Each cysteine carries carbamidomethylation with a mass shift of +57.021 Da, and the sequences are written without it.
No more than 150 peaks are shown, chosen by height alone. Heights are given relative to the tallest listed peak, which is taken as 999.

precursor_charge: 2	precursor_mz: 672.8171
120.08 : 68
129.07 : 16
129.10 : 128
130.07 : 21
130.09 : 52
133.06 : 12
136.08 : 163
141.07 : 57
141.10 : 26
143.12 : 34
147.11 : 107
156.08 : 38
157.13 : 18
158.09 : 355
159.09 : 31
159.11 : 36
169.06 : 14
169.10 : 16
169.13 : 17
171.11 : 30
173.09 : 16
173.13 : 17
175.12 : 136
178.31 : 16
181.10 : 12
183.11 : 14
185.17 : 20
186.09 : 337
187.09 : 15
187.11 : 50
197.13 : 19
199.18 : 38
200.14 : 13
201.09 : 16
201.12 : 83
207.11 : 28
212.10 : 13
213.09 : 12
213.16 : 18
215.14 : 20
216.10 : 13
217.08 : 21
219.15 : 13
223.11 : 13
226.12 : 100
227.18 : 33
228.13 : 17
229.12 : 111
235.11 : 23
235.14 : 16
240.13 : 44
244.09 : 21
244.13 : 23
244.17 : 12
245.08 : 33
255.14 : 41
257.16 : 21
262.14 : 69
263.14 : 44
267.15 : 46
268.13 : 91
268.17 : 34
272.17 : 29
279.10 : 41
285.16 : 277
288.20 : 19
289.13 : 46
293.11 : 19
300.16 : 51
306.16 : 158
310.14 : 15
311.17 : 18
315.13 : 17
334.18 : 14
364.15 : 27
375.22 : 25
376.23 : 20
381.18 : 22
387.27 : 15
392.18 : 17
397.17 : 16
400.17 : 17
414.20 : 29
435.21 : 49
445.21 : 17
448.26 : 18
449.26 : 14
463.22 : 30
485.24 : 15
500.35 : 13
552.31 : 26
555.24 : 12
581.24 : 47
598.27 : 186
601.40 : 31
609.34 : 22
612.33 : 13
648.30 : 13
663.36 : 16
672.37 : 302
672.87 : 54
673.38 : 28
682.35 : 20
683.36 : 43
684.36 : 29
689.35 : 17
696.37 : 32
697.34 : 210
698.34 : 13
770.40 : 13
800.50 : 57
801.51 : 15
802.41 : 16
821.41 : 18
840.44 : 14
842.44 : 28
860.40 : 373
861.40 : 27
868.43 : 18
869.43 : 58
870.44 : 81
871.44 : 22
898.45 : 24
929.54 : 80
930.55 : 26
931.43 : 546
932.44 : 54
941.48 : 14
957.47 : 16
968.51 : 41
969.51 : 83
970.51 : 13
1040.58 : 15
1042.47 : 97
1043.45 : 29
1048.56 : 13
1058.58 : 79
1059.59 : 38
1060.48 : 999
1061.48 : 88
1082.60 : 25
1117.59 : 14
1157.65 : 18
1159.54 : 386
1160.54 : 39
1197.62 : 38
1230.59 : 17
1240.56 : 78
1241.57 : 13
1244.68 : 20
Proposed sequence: NAVEAYVYEMR
Conf.: 99%
Could also be: -
Modifications: none | Monoisotopic mass: 1343.6180 Da | Precursor error: +1.2 ppm | Intensity explained: 62% | Measured neutral mass: 1343.620 Da
Assignments: 175.12 -> y1, 306.16 -> y2, 435.21 -> y3, 598.27 -> y4, 697.34 -> y5, 860.40 -> y6, 931.43 -> y7, 1060.48 -> y8, 1159.54 -> y9, 1230.59 -> y10, 186.09 -> b2, 285.16 -> b3, 414.20 -> b4, 648.30 -> b6, 289.13 -> y2-NH3, 581.24 -> y4-NH3, 1042.47 -> y8-H2O, 1043.45 -> y8-NH3, 169.06 -> b2-NH3, 267.15 -> b3-H2O, 268.13 -> b3-NH3, 397.17 -> b4-NH3, 158.09 -> a2, 257.16 -> a3, 143.12 -> AV-CO internal, 171.11 -> AV internal, 173.09 -> EA-CO internal, 201.09 -> EA internal, 201.12 -> VE-CO internal, 207.11 -> AY-CO internal, 229.12 -> VE internal, 235.11 -> AY internal, 235.14 -> YV-CO internal, 263.14 -> YV internal, 293.11 -> YE internal, 300.16 -> AVE internal, 334.18 -> AYV internal, 364.15 -> EAY internal, 392.18 -> VYE internal, 463.22 -> VEAY internal, 136.08 -> Imm-Y, 187.09 -> b2 13C, 698.34 -> y5 13C, 861.40 -> y6 13C, 932.44 -> y7 13C, 1061.48 -> y8 13C, 1160.54 -> y9 13C

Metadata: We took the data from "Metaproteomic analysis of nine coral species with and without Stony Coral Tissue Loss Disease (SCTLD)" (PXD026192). Experimental condition: organism: Dichocoenia stokesii; material: coral nubbin (tissue with skeleton). Digestion of the proteins employed trypsin. Measured on Orbitrap Fusion Lumos.